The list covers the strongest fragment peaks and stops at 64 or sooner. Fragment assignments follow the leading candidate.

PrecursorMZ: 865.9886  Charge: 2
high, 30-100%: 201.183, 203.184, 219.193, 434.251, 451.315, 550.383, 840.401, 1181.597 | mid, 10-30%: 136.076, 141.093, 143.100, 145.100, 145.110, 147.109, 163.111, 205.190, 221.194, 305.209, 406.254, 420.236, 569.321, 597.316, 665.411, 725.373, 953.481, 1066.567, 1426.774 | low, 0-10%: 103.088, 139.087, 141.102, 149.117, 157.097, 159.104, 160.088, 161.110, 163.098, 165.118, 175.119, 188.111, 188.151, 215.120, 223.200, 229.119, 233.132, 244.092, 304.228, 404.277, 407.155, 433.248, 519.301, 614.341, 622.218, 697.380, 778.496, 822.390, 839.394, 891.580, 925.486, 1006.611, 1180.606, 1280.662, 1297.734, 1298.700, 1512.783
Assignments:
- y1, 451.315
- y2, 550.383
- y3, 665.411
- y4, 778.496
- y5, 891.580
- y6, 1006.611
- y8, 1297.734
- b1, 434.251
- b2, 597.316
- b3, 725.373
- b4, 840.401
- b5, 953.481
- b6, 1066.567
- b7, 1181.597
- b8, 1280.662
- b4-H2O, 822.390
- a1, 406.254
- a2, 569.321
- a3, 697.380
- a5, 925.486
- int. DL, 229.119
- int. QD, 244.092
- int. YQD, 407.155
- Y immonium, 136.076
- whole tag, 305.209
Assignment: [iTRAQ8plex]-EYQDLLN[Deamidated]VK[iTRAQ8plex]
Confidence in the match: confident
Chemical formula: C64[13C]14H127N17[15N]2O24
Backbone bonds with an ion: 8 of 8
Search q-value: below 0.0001
Stretches of unproven order: none

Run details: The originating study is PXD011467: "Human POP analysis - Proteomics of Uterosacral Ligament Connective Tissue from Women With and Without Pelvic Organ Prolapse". In terms of species, the sample is from Homo sapiens. The sample: material: uterosacral ligament connective tissue. Proteolytic enzyme: trypsin. Instrument used: Q Exactive.